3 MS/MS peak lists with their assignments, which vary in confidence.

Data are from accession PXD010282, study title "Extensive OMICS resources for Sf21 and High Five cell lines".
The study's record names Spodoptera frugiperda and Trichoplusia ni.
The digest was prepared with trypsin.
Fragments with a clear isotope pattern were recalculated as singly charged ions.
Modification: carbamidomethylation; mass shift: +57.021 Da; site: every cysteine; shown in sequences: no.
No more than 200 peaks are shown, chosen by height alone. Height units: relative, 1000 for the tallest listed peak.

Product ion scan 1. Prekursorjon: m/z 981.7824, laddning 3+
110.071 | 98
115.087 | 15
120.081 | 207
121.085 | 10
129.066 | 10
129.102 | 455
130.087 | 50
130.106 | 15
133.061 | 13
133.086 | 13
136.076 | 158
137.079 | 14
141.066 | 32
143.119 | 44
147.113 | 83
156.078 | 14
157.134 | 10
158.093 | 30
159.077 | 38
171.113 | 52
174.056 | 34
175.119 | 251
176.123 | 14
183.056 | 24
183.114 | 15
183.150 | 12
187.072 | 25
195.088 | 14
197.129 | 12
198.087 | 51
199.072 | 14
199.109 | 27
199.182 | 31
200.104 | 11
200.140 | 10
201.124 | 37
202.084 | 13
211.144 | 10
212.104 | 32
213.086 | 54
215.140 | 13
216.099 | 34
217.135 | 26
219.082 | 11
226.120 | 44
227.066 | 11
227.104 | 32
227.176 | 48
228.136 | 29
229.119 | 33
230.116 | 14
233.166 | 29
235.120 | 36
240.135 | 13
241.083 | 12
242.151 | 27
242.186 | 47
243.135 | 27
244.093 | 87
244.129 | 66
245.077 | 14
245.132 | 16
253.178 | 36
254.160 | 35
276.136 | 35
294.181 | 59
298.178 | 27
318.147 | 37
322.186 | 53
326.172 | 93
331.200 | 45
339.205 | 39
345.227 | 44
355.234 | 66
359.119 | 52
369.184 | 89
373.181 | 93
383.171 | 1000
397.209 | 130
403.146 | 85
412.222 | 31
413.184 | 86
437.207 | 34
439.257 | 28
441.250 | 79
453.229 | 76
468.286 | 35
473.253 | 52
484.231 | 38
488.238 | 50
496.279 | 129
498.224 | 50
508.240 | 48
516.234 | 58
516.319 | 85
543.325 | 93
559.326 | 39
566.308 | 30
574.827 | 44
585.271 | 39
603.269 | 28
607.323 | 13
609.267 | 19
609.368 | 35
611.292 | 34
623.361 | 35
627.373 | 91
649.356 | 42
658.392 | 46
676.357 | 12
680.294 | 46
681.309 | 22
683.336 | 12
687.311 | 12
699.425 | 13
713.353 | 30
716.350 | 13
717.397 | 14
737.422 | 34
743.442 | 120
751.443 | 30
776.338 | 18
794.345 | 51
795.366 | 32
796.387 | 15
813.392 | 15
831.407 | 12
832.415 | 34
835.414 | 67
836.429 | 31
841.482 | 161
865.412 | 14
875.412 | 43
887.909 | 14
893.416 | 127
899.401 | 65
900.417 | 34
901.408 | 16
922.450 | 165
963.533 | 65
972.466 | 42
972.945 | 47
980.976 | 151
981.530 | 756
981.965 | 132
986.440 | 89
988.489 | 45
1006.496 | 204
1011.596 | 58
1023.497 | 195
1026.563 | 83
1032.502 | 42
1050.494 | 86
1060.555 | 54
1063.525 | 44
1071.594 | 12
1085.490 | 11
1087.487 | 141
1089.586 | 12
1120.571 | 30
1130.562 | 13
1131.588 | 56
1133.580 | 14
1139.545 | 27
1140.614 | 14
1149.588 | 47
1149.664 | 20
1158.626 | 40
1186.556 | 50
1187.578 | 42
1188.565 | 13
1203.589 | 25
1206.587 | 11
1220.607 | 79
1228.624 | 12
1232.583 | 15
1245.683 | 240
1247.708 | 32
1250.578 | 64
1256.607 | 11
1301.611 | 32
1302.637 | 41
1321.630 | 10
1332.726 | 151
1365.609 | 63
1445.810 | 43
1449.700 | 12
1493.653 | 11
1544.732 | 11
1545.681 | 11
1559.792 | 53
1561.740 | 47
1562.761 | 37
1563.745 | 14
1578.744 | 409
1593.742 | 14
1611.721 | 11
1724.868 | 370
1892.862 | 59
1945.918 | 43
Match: AN(+0.98)GEGHLNVLGTGLDQDYTSGEM(+15.99)IMFR picked at isotope +1, 0.60; or another sequence or form, 0.40
Peak annotations: 110.07 [Imm-H]; 120.08 [Imm-F]; 121.09 [Imm-F+i]; 136.08 [Imm-Y]; 137.08 [Imm-Y+i]; 158.09 [y1-NH3]; 159.08 [a2]; 175.12 [y1]; 176.12 [y1+i]; 187.07 [b2]; 216.10 [a3]; 227.07 [b3-NH3]; 244.09 [b3]; 322.19 [y2]; 359.12 [int DQD]; 413.18 [y6-NH3^2]; 453.23 [y3]; 566.31 [y4]; 611.29 [b13^2]; 680.29 [b7]; 713.35 [y5]; 716.35 [b15-H2O^2]; 776.34 [b8-H2O]; 794.35 [b8]; 835.41 [y7-CH4SO]; 865.41 [a9]; 875.41 [b9-H2O]; 893.42 [b9]; 899.40 [y7]; 900.42 [y24^3]; 922.45 [y8-CH4SO]; 986.44 [y8]; 988.49 [b10-H2O]; 1006.50 [b10]; 1023.50 [y9-CH4SO]; 1063.53 [b11]; 1087.49 [y9]; 1186.56 [y10-CH4SO]; 1188.57 [y21^2]; 1203.59 [b13-H2O]; 1250.58 [y10]; 1365.61 [y11]; 1449.70 [b15]; 1493.65 [y12]

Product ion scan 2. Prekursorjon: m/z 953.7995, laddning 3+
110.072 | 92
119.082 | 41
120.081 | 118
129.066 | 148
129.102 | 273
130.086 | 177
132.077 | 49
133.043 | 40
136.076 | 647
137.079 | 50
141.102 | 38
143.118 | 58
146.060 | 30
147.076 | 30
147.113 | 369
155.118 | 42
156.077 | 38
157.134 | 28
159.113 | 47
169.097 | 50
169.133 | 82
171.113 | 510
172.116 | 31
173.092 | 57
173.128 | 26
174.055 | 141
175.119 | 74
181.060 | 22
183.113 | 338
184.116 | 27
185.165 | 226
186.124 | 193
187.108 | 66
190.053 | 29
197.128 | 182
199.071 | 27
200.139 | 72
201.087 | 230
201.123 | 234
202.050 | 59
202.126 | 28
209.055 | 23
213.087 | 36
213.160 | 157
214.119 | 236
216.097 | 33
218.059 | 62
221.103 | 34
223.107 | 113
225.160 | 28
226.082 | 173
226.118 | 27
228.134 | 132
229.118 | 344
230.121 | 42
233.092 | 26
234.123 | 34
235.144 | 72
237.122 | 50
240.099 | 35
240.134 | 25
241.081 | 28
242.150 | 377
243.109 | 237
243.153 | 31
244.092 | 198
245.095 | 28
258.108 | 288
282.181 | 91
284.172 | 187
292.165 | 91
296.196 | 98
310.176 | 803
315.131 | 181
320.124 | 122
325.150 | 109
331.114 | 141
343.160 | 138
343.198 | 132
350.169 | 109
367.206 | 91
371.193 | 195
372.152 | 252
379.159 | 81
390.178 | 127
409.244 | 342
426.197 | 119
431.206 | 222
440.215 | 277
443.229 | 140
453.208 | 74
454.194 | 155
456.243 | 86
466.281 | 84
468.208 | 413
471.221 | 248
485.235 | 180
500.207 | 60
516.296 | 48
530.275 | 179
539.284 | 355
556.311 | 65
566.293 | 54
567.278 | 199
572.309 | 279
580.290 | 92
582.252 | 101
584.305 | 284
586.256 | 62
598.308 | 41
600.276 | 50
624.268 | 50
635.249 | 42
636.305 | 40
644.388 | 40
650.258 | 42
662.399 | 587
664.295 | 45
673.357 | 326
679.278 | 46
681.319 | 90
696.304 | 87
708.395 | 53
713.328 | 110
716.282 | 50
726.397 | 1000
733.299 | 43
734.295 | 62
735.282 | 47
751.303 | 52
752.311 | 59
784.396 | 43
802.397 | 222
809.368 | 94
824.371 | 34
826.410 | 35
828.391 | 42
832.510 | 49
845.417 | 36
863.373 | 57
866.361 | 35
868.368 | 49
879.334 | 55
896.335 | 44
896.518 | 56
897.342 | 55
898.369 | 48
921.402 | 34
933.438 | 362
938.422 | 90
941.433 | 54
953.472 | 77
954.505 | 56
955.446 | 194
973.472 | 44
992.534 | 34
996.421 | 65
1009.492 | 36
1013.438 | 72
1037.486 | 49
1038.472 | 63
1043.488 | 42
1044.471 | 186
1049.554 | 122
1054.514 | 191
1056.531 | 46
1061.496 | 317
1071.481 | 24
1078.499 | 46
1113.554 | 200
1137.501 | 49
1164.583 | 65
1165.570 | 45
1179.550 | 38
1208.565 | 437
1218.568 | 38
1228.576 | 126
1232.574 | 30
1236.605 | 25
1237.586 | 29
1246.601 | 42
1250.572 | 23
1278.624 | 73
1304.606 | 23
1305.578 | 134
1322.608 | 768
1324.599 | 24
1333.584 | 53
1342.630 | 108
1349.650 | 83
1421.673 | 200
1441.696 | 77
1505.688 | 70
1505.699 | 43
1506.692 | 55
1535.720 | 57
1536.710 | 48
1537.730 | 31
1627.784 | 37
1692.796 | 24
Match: IDINQEQNVISVYNN(+0.98)GCGIPVVM(+15.99)HK picked at isotope +1, 0.90
Modified residues: deamidation on N15 and oxidation on M23; Intensity explained: 34%; Protein match: DNA topoisomerase 2 (LOC118272495, A0A2H1VFE3)
Peak annotations: 110.07 [Imm-H]; 129.10 [y1-H2O]; 130.09 [y1-NH3]; 133.04 [Imm-C(cam)]; 136.08 [Imm-Y]; 137.08 [Imm-Y+i]; 147.11 [y1]; 201.12 [a2]; 202.13 [a2+i]; 229.12 [b2]; 230.12 [b2+i]; 284.17 [y2]; 296.20 [int PVV]; 343.16 [int DIN]; 350.17 [int SVY]; 367.21 [y3-CH4SO]; 372.15 [int NQE]; 431.21 [y3]; 443.23 [int PVVM(+15.99)]; 456.24 [b4]; 471.22 [int DINQ]; 485.24 [int INQE]; 500.21 [int NQEQ]; 530.28 [y4]; 556.31 [a5]; 566.29 [b5-H2O]; 567.28 [b5-NH3]; 580.29 [int PVVM(+15.99)H]; 584.31 [b5]; 662.40 [y6-CH4SO]; 726.40 [y6]; 824.37 [b7-NH3]; 938.42 [b8-NH3]; 955.45 [b8]; 992.53 [y9-CH4SO]; 1009.49 [y18^2]; 1037.49 [b9-NH3]; 1049.55 [y10-CH4SO]; 1054.51 [b9]; 1056.53 [y9]; 1113.55 [y10]; 1164.58 [y11-CH4SO]; 1228.58 [y11]; 1250.57 [y22-NH3^2]; 1278.62 [y12-CH4SO]; 1342.63 [y12]; 1441.70 [y13-CH4SO]; 1505.69 [y13]; 1506.69 [y13+i]; 1627.78 [y15-CH4SO]

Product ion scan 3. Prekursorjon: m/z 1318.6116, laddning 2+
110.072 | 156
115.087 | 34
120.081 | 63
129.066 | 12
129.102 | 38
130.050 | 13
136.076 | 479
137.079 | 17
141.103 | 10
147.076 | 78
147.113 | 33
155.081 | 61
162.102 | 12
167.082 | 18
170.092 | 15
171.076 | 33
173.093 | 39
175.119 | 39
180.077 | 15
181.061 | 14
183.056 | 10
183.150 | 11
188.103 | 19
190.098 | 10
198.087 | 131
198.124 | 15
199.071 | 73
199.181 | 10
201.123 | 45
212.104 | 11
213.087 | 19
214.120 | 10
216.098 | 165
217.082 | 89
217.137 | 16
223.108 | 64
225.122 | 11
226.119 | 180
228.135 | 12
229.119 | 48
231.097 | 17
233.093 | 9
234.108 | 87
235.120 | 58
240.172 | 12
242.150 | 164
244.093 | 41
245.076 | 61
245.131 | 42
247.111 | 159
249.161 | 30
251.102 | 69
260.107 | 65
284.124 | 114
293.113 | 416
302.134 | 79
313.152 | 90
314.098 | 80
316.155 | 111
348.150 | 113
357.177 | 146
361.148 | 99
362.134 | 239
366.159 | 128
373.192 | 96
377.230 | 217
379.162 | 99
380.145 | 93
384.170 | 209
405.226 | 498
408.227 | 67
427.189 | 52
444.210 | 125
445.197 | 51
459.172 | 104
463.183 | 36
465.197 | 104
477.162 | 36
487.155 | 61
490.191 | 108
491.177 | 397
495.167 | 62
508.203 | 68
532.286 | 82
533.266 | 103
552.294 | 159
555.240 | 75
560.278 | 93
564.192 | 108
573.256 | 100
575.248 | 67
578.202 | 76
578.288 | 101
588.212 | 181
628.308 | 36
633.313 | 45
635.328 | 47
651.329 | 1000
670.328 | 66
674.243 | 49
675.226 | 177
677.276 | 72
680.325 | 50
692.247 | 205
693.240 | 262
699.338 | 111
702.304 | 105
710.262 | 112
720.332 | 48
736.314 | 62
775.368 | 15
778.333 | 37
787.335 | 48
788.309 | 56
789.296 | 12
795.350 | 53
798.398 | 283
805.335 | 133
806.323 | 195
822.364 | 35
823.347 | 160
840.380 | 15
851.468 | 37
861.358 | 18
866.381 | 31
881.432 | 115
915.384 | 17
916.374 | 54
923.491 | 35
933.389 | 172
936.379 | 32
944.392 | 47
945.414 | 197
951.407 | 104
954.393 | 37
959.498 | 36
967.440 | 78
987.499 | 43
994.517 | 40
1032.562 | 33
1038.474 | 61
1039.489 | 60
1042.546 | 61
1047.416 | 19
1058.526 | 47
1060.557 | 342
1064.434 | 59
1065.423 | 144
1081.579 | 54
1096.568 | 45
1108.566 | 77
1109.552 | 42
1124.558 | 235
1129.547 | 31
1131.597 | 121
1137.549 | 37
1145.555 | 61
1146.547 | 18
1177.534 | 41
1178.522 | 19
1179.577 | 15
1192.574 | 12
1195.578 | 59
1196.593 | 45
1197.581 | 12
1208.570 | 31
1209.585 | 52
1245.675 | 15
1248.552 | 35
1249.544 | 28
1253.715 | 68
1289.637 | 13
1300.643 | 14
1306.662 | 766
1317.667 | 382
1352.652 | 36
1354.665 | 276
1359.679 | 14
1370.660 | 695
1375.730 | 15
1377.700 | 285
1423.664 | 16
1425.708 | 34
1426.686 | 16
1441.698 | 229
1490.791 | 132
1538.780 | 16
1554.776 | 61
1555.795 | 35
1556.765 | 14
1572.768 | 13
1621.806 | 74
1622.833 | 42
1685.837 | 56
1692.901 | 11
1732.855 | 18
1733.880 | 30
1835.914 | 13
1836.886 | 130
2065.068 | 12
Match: QSYESDLQMLAPQSIM(+15.99)FPGLHPM, 0.99
Modified residues: oxidation on M16; Intensity explained: 58%; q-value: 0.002; Cleavage: one end was not made by the enzyme
Peak annotations: 110.07 [Imm-H]; 120.08 [Imm-F]; 136.08 [Imm-Y]; 137.08 [Imm-Y+i]; 155.08 [int PG]; 188.10 [a2]; 198.09 [b2-H2O]; 198.12 [int PQ-CO]; 199.07 [b2-NH3]; 201.12 [int SI]; 216.10 [b2]; 217.08 [int ES]; 217.14 [int ML-CO]; 223.11 [int SY-CO]; 226.12 [int PQ]; 229.12 [int DL]; 233.09 [int SY-H2O]; 235.12 [int HP]; 242.15 [int LQ]; 245.13 [int ML]; 247.11 [y2]; 251.10 [int SY]; 260.11 [int QM]; 293.11 [int YE]; 313.15 [int PQS]; 357.18 [int DLQ]; 361.15 [b3-H2O]; 362.13 [b3-NH3]; 366.16 [y3-H2O]; 373.19 [int LQM]; 379.16 [b3]; 380.15 [int SYE]; 384.17 [y3]; 405.23 [int PGLH]; 444.21 [int SDLQ]; 490.19 [b4-H2O]; 491.18 [b4-NH3]; 508.20 [b4]; 628.31 [y11-H2O^2]; 651.33 [y6]; 692.25 [b6-H2O]; 693.24 [b6-NH3]; 710.26 [b6]; 795.35 [a7]; 798.40 [y7]; 805.34 [b7-H2O]; 806.32 [b7-NH3]; 823.35 [b7]; 881.43 [y8-CH4SO]; 933.39 [b8-H2O]; 951.41 [b8]; 994.52 [y9-CH4SO]; 1058.53 [y9]; 1064.43 [b9-H2O]; 1065.42 [b9-NH3]; 1129.55 [y20^2]; 1145.56 [y10]; 1248.55 [b11-H2O]; 1306.66 [y12-CH4SO]; 1352.65 [y12-H2O]; 1370.66 [y12]; 1377.70 [y13-CH4SO]; 1441.70 [y13]; 1490.79 [y14-CH4SO]; 1554.78 [y14]; 1685.84 [y15]